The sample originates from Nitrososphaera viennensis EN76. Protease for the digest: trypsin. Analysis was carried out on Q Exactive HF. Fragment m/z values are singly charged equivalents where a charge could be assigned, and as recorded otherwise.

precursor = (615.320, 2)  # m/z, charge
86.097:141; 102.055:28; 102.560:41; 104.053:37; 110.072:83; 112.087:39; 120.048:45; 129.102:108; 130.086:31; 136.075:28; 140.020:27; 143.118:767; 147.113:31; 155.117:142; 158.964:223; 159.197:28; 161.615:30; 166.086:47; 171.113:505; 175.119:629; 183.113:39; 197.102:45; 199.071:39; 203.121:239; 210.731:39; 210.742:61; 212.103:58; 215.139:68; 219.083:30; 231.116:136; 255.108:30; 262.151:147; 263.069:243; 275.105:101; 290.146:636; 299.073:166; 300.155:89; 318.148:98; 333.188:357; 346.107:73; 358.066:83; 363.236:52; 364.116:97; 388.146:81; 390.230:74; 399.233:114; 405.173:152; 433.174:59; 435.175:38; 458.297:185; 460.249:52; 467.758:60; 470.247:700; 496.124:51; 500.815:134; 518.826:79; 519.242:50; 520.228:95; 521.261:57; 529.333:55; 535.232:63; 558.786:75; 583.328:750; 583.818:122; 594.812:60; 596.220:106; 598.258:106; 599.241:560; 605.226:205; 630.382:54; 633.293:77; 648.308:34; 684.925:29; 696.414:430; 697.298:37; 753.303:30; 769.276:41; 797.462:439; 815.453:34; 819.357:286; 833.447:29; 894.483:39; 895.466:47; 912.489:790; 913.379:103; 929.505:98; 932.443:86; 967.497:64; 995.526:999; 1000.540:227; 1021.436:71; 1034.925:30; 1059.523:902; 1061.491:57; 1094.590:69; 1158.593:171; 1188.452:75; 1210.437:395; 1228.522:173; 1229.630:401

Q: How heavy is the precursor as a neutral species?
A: 1228.625 Da; that is (m/z − 1.00728) times 2.

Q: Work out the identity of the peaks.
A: [(86.097, "immonium L/I"), (104.053, "immonium M"), (110.072, "immonium H"), (112.087, "immonium R-NH3"), (143.118, "a2"), (171.113, "b2"), (175.119, "y1"), (215.139, "int TL"), (262.151, "y2"), (263.069, "int M[Oxidation]D"), (318.148, "b3"), (333.188, "y3"), (346.107, "int M[Oxidation]DT-H2O"), (364.116, "int M[Oxidation]DT"), (390.230, "y7-H2O++"), (399.233, "y7++"), (433.174, "b4"), (470.247, "y4"), (521.261, "y9-H2O++"), (583.328, "y5"), (696.414, "y6"), (797.462, "y7"), (833.447, "b8-CH4SO"), (894.483, "y8-H2O"), (895.466, "y8-NH3"), (912.489, "y8"), (995.526, "y9-CH4SO"), (1059.523, "y9"), (1094.590, "y10-CH4SO"), (1158.593, "y10"), (1229.630, "precursor")]

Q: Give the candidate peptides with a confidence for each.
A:
  AVM[Oxidation]DTLLHASR [0.99]

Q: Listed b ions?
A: b2, b3 and b4.

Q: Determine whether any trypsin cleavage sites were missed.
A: No missed cleavages.

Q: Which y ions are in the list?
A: y1, y2, y3, y4, y5, y6, y7, y8, y9 and y10.

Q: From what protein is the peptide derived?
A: Tritrans,polycis-undecaprenyl-diphosphate synthase (geranylgeranyl-diphosphate specific) (uppS, A0A060HKY1), residues 23 to 33.